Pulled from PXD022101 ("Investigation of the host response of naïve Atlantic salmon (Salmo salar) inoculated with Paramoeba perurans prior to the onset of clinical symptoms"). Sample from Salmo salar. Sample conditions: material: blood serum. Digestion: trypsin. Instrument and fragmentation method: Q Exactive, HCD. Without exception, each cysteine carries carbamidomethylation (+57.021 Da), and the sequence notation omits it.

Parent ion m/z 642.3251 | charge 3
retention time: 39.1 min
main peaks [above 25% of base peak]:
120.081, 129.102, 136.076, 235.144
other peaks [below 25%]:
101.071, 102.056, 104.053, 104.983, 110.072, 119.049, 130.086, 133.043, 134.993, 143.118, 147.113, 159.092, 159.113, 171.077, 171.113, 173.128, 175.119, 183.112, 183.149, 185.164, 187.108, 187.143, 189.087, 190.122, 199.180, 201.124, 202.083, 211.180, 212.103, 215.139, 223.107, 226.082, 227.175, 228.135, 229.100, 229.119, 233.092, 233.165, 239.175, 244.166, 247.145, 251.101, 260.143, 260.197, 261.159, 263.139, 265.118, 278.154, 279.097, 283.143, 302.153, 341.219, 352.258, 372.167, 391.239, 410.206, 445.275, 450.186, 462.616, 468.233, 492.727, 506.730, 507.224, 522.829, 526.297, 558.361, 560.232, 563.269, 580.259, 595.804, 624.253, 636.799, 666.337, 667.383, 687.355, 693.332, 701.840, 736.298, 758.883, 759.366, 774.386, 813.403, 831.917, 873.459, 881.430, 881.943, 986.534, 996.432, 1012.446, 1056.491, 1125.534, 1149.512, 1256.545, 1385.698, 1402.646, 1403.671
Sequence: YVFLPDHDRDYLLMK (prob. 0.99)
Mods: none | Matched intensity: 60% | Bonds covered: 8 of 14 | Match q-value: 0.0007
Explained peaks: 147.113 = y1; 278.154 = y2; 391.239 = y3; 667.383 = y5; 595.804 = y9^2; 701.840 = y11^2; 831.917 = y13^2; 263.139 = b2; 410.206 = b3; 129.102 = y1-H2O; 130.086 = y1-NH3; 260.143 = y2-H2O; 693.332 = y11-NH3^2; 1125.534 = b9-H2O; 563.269 = b9-H2O^2; 759.366 = b12-NH3^2; 881.430 = b14-NH3^2; 235.144 = a2; 199.180 = internal LL-CO; 227.175 = internal LL; 233.165 = internal FL-CO; 247.145 = internal VF; 251.101 = internal DY-CO; 261.159 = internal FL; 279.097 = internal DY; 736.298 = internal PDHDRD; 104.053 = imm(M); 110.072 = imm(H); 120.081 = imm(F); 136.076 = imm(Y)